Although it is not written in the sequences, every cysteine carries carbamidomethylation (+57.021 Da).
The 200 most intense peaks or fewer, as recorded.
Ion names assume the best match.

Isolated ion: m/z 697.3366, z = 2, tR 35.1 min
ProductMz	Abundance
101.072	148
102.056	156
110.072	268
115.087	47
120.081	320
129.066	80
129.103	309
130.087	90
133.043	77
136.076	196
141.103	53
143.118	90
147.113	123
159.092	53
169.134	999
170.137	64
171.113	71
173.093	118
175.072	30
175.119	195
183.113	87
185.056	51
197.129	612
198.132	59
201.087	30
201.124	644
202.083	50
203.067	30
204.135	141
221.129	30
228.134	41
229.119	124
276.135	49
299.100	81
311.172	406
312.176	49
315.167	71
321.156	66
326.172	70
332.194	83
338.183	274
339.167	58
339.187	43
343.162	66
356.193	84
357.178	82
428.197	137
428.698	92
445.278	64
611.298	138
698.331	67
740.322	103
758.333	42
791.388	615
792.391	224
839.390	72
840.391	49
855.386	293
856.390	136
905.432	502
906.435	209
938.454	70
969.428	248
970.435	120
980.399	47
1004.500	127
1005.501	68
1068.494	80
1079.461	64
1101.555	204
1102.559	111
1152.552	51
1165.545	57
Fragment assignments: a2 (201.12) | y6-CH4SO (791.39) | y7-CH4SO (905.43) | internal PVN (311.17) | y6 (855.39) | y2 (338.18) | y7 (969.43) | y6-CH4SO+i (792.39) | y7-CH4SO+i (906.44) | y9-CH4SO (1101.56) | imm Y (136.08) | y1 (175.12) | y4 (611.30) | y6²⁺ (428.20) | y6+i (856.39) | y8-CH4SO (1004.50) | b2 (229.12) | y7+i (970.44) | y9-CH4SO+i (1102.56) | y6²⁺+i (428.70) | y8 (1068.49) | imm C(cam) (133.04) | b3 (326.17) | y8-CH4SO+i (1005.50) | y2-NH3 (321.16) | y9 (1165.55) | internal PVN+i (312.18) | y2+i (339.19) | y5 (758.33)
Top candidate: DIPVNPM[Oxidation]CIYR (0.99)
Modifications: oxidation on M7
Formula: C60H96N16O18S2
Precursor error: +4.1 ppm
Share of listed intensity explained: 51%
Bonds covered: 8 of 10
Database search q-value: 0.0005

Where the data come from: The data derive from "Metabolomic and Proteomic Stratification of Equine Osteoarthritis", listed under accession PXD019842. The sample was sourced from Equus caballus. Synovial fluid from horses with varying osteoarthritis severity was analysed by label-free proteomics, both native and after ProteoMiner depletion. The study aims to find protein markers that stratify osteoarthritis severity. Experimental condition: material: synovial fluid; extract: native (no depletion). The digest was prepared with trypsin. Source instrument: Q Exactive.